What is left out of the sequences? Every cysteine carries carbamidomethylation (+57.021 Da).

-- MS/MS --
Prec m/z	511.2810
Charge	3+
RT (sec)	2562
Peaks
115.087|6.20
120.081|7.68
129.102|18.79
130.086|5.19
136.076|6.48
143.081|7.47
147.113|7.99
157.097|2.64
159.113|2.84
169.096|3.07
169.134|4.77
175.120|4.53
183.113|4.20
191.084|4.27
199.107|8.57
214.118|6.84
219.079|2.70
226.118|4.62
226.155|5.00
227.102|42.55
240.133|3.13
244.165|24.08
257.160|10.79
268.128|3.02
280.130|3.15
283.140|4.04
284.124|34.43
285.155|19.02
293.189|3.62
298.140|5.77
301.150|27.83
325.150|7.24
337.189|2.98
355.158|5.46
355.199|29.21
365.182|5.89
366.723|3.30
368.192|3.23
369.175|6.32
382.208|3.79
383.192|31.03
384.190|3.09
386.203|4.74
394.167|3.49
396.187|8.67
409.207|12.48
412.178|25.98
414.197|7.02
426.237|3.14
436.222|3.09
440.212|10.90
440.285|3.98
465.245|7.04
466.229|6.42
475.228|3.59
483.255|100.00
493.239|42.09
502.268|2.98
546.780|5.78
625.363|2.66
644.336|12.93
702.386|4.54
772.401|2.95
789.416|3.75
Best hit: KKQEVFM(ox)ANPVPK (confidence 0.90)
Chemical formula: C69H114N18O19S | Precursor mass error: -1.1 ppm | Cleavages seen: 6 of 12 | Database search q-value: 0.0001 | Protein: Dehydrogenase/reductase SDR family member 7C (Dhrs7c, Q8CHS7) | Precursor neutral mass: 1530.821 Da | Residues whose order the peaks leave open: Q3-F6, A8-N9, P10-V11
Fragment ions:
- 244.17: y2
- 129.10: b2(2+)
- 147.11: y1
- 120.08: immonium F
- 546.78: b9(2+)
- 130.09: y1-17
- 226.16: y2-18
- 440.29: y4
- 772.40: y7
- 625.36: y6

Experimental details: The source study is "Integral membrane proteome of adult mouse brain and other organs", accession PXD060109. The sample originates from Mus musculus. Conditions of this sample: genotype: wild type; material: skeletal muscle; extract: integral membrane fraction (carbonate-extracted); time: adult. Protease used: trypsin.